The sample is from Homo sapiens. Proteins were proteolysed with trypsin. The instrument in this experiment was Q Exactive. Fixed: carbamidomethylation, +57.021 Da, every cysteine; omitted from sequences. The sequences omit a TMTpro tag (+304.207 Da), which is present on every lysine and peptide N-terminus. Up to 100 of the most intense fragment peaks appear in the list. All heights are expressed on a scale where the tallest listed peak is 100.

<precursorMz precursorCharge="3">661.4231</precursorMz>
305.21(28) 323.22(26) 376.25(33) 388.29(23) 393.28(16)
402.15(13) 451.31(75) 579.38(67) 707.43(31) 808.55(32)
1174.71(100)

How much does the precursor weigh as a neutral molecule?
1981.247 Da [(m/z − 1.00728) × 3].

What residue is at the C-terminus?
Residue: lysine (K).

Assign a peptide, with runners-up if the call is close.
1. AKPLGTVQQK - 99%

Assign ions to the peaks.
y1 (451.31), y2 (579.38), y3 (707.43), y8 (1174.71), b1 (376.25), b2 (808.55), intact tag (305.21)

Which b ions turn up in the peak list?
b1 and b2.

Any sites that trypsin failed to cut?
No.